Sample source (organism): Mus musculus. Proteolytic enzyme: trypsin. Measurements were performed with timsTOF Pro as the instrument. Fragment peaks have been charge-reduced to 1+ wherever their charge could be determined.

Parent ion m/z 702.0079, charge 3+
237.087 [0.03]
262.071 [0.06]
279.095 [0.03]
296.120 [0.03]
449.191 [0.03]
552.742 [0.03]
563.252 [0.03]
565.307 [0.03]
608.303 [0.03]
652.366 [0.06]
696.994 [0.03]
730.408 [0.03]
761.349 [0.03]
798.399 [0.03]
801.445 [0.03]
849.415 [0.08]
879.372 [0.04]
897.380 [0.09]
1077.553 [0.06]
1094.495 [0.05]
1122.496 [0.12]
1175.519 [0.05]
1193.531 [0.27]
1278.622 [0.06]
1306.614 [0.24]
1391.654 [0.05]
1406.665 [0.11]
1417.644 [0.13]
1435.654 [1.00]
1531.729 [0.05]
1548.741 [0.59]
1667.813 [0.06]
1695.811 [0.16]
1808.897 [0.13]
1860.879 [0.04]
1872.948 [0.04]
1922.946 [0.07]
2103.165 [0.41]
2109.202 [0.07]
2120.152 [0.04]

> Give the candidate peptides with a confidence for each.
ESHAHFSTPQALELFLNY
P(correct): 0.99
Also possible: none in contention

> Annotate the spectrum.
279.095 y2-NH3+
296.120 y2+
449.191 b8++
552.742 b10-H2O++
652.366 PQALEL internal
798.399 y6+
879.372 b8-H2O+
897.380 b8+
1094.495 a10+
1122.496 b10+
1175.519 b11-H2O+
1193.531 b11+
1278.622 a12+
1306.614 b12+
1417.644 b13-H2O+
1435.654 b13+
1531.729 b14-NH3+
1548.741 b14+
1667.813 a15+
1695.811 b15+
1808.897 b16+
1922.946 b17+

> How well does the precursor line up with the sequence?
From the calculated m/z, 702.0093, an error of -2.0 ppm follows.

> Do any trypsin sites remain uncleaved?
No missed sites.